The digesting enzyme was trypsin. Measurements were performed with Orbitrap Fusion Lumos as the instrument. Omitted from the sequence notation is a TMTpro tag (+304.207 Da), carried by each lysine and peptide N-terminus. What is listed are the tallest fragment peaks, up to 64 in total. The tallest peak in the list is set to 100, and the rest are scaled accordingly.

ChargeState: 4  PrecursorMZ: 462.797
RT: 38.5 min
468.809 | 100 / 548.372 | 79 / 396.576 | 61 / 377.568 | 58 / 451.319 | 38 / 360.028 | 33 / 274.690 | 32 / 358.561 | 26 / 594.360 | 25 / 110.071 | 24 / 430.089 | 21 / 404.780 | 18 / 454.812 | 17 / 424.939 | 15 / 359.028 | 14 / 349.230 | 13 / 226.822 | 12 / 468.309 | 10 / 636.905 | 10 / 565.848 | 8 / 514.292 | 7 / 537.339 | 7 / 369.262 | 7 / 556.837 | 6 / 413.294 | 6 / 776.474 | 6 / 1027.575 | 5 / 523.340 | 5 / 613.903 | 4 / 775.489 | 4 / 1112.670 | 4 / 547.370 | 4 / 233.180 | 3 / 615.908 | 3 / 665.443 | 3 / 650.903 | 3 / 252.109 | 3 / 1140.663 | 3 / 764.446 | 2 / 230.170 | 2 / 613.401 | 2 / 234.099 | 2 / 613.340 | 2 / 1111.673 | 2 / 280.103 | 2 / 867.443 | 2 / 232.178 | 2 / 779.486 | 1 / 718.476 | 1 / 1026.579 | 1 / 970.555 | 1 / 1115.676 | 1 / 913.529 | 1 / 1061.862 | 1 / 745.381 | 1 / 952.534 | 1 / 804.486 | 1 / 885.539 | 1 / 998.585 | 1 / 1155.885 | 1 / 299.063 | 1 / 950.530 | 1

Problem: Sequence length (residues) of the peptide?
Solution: Peptide length = 9 residues.

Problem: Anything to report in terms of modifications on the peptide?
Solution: The answer is no.

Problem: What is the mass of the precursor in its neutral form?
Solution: In daltons, 1847.159, from (m/z − 1.00728) × 4.

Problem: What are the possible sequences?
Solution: KAQHGGIPK, very strong

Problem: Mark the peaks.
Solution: 110.071 is imm(H), 252.109 is internal-HGG, 274.690 is y2++, 358.561 is b4+++, 369.262 is b1++, 377.568 is b5+++, 396.576 is b6+++, 404.780 is b2++, 451.319 is y1, 468.809 is b3++, 537.339 is b4++, 548.372 is y2, 565.848 is b5++, 594.360 is b6++, 650.903 is b7++, 718.476 is y4